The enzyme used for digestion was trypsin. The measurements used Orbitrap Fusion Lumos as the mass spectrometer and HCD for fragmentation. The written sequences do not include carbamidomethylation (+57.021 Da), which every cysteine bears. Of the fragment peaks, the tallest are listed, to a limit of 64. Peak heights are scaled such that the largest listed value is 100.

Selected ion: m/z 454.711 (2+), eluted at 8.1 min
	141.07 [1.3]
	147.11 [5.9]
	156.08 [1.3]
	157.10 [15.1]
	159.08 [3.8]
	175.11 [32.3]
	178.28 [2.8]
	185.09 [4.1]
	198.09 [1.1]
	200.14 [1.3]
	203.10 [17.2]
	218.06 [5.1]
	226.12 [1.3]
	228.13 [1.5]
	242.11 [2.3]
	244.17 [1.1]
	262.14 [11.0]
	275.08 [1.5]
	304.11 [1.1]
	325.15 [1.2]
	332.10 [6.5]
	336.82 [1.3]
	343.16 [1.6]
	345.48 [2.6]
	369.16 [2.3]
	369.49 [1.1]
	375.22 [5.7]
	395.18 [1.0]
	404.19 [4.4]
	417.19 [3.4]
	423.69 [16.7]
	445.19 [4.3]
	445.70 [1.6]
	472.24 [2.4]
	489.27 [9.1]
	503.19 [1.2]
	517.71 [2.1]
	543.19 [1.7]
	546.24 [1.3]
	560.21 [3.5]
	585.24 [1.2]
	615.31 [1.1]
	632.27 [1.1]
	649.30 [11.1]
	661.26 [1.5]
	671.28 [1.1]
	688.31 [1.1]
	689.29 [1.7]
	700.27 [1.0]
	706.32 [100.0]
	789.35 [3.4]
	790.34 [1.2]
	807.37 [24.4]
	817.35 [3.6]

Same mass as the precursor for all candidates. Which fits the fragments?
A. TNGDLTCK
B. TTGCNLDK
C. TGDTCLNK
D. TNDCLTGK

B, TTGCNLDK. How many b and y ions does each candidate match? 3 for A, 10 for B, 4 for C and 3 for D.

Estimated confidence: 99%
Ions assigned:
141.07 TG-H2O internal
147.11 y1
159.08 TG internal
175.11 a2
185.09 b2-H2O
200.14 NL-CO internal
203.10 b2
218.06 GC internal
228.13 NL internal
242.11 b3-H2O
262.14 y2
275.08 CN internal
325.15 y5^2
332.10 GCN internal
343.16 NLD internal
375.22 y3
395.18 y7-H2O^2
404.19 y7^2
445.19 GCNL internal
445.70 parent-H2O^2
472.24 y4-NH3
489.27 y4
503.19 CNLD internal
632.27 y5-NH3
649.30 y5
688.31 y6-H2O
689.29 y6-NH3
706.32 y6
789.35 y7-H2O
790.34 y7-NH3
807.37 y7